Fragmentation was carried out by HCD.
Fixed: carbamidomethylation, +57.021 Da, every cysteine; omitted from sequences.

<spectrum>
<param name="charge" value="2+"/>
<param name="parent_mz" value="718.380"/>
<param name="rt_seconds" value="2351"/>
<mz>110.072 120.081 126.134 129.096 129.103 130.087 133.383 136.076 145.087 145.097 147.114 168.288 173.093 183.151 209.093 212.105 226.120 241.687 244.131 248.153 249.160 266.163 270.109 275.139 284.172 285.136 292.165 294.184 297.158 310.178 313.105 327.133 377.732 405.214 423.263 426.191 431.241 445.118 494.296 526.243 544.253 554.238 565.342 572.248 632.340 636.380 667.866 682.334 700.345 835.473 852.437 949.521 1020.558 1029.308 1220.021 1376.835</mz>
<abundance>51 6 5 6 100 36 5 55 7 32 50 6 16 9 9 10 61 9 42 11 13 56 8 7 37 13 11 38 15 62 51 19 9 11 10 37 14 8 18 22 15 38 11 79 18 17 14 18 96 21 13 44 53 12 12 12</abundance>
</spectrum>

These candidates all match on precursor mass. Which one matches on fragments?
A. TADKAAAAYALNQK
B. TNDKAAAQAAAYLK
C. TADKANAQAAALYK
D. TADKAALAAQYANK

Candidate C. b and y ions that find a matching peak: 6 for A, 7 for B, 12 for C and 6 for D.

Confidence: 90%
Interpreted peaks:
y1-H2O 129.103
y1-NH3 130.087
imm. Y 136.076
a2 145.097
y1 147.114
b2 173.093
b3-H2O 270.109
y2 310.178
y3 423.263
y4 494.296
y5 565.342
y12^2 632.340
y6 636.380
y13^2 667.866
y8 835.473
y9 949.521
y10 1020.558